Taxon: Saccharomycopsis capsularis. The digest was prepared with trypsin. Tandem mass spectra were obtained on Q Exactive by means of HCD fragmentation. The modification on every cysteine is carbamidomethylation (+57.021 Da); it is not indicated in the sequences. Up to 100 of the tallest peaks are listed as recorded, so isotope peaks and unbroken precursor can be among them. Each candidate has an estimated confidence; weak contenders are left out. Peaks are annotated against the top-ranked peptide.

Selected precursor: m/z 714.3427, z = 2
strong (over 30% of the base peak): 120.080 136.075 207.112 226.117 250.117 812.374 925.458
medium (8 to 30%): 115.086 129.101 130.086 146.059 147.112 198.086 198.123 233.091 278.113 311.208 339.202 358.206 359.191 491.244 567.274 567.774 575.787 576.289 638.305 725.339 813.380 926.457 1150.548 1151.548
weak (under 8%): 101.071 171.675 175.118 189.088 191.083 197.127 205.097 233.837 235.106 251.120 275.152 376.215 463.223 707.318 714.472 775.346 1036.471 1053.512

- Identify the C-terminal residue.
  Residue: lysine (K).

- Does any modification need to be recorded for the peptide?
  None to report.

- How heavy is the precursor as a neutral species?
  The neutral mass is 1426.671 Da, from (m/z − 1.00728) × 2.

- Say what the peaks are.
  147.112 (y1 +K), 376.215 (y3 +QT), 491.244 (y4 +D), 638.305 (y5 +F), 725.339 (y6 +S), 812.374 (y7 +S), 925.458 (y8 +I), 1053.512 (y9 +Q), 575.787 (y10 2+ +P), 278.113 (b2 +NY), 129.101 (y1-H2O), 130.086 (y1-NH3), 358.206 (y3-H2O), 359.191 (y3-NH3), 567.274 (y10-NH3 2+), 250.117 (a2), 198.123 (PQ-CO internal), 207.112 (SF-CO internal), 226.117 (PQ internal), 235.106 (SF internal), 339.202 (PQI internal), 101.071 (imm. Q), 120.080 (imm. F), 136.075 (imm. Y), 251.120 (a2 13C), 567.774 (y10-NH3 2+ 13C), 576.289 (y10 2+ 13C), 813.380 (y7 13C), 926.457 (y8 13C)

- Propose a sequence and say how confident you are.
  NYPQISSFDQTK
Posterior probability: 0.99

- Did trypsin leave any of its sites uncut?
  Zero missed sites.

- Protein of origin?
  Uncharacterized protein (DASC09_041820, A0AAV5QQH1, Saccharomycopsis crataegensis), residues 81 to 92.

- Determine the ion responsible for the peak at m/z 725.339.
  Peak at m/z 725.339, assigned y6: the last 6 residues (SFDQTK), charge 1+.